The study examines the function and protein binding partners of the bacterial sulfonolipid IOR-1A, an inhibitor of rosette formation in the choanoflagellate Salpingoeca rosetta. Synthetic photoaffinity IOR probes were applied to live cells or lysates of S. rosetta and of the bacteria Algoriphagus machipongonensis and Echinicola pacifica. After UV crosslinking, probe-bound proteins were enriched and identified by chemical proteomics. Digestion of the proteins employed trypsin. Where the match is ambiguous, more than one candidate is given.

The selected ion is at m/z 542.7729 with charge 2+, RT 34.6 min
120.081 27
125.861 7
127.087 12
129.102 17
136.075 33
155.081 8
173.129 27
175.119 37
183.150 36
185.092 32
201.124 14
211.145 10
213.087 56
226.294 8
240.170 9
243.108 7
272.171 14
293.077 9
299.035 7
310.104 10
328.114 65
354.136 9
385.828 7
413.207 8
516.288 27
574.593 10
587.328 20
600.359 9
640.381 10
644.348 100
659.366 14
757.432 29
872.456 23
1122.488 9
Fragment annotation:
m/z 175.119: y1 +R
m/z 516.288: y5
m/z 587.328: y6 +A
m/z 644.348: y7 +G
m/z 757.432: y8 +L
m/z 872.456: y9 +D
m/z 213.087: b2 +DP
m/z 328.114: b3 +D
m/z 310.104: b3-H2O
m/z 185.092: a2
m/z 243.108: internal GGQ
Likeliest peptide: DPDLGAGGQVR (high)
Elemental formula: C44H73N15O17 | Matched intensity: 56% | Source protein: PRCDH1 protein (PTSG_08442, F2UJP7)